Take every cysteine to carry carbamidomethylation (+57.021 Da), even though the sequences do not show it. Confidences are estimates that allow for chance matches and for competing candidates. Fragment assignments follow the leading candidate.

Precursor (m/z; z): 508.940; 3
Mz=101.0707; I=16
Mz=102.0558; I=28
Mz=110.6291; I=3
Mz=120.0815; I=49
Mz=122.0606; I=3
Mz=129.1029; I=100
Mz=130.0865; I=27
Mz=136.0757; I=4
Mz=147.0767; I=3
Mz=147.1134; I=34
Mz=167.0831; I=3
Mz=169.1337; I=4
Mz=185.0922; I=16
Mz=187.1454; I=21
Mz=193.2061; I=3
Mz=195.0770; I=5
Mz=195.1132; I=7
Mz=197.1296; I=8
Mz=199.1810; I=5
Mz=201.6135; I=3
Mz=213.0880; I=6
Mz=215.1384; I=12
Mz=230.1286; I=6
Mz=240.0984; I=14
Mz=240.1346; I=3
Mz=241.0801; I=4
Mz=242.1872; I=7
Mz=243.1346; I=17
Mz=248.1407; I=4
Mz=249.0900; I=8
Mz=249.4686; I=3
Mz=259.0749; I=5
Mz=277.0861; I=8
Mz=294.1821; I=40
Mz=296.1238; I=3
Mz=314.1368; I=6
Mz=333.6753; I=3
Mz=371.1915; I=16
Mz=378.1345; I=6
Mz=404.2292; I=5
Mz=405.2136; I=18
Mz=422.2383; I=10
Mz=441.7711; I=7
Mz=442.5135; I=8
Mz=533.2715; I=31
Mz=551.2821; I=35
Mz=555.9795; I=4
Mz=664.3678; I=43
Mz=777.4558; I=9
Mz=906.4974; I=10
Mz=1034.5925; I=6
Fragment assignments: 101.07 is immonium Q, 102.06 is immonium E, 120.08 is immonium F, 129.10 is y1-H2O, 130.09 is y1-NH3, 147.11 is y1, 187.15 is TI-CO internal, 197.13 is TI-H2O internal, 213.09 is b2-CH4SO, 215.14 is TI internal, 242.19 is IK internal, 243.13 is EL internal, 249.09 is a2, 259.07 is b2-H2O, 277.09 is b2, 294.18 is y2, 314.14 is b3-CH4SO, 371.19 is LEQ internal, 378.13 is b3, 404.23 is y3-H2O, 405.21 is y3-NH3, 422.24 is y3, 533.27 is y4-H2O, 551.28 is y4, 664.37 is y5, 777.46 is y6, 906.50 is y7, 1034.59 is y8
Top candidate: M[Oxidation]ETIKELLEQFK [0.99]
PTMs: oxidation on M1; Calculated mass: 1523.7905 Da; Share of listed intensity explained: 83%; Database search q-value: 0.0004; Protein: Benzoyl-CoA reductase, subunit C (HMPREF9195_01437, A0AA87NRR8); Precursor neutral mass: 1523.798 Da; Order not fixed by the main ion series: M1-E2

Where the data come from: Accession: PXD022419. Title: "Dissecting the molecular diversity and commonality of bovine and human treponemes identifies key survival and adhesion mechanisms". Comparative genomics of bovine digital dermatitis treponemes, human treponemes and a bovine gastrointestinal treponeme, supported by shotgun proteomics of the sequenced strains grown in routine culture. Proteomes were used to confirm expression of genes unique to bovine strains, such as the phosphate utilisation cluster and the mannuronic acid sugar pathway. Recorded for this sample: organism: Treponema sp. T19; material: cell pellet. Protein digestion was performed with trypsin. The data come from Q Exactive.